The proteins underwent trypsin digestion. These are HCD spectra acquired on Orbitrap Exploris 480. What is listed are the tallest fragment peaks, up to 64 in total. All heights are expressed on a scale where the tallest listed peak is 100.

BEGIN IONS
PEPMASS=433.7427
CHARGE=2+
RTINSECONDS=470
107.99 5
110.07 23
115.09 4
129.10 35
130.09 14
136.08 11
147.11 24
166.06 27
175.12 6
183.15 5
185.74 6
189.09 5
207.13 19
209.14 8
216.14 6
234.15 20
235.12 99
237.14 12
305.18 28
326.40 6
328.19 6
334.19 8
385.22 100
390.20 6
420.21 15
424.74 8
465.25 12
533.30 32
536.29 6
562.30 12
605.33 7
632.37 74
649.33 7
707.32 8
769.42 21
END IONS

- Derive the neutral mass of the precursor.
  That works out to 865.471 Da: (m/z − 1.00728) × 2.

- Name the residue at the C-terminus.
  Lysine, symbol K.

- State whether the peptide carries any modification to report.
  None.

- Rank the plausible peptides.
  PHVIDASK
Match probability: 0.99
Alternative assignments: nothing close

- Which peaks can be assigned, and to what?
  [(110.07, "imm. H"), (129.10, "y1-18"), (130.09, "y1-17"), (147.11, "y1"), (207.13, "a2"), (209.14, "internal HV-28"), (216.14, "y2-18"), (234.15, "y2"), (235.12, "b2"), (237.14, "internal HV"), (305.18, "y3"), (328.19, "internal VID"), (334.19, "b3"), (385.22, "y7^2"), (420.21, "y4"), (424.74, "p-18^2"), (465.25, "internal HVID"), (533.30, "y5"), (562.30, "b5"), (632.37, "y6"), (769.42, "y7")]

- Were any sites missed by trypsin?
  Zero.

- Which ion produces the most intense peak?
  The identity of the m/z 385.22 peak is y7^2: the last 7 residues (HVIDASK), charge 2+.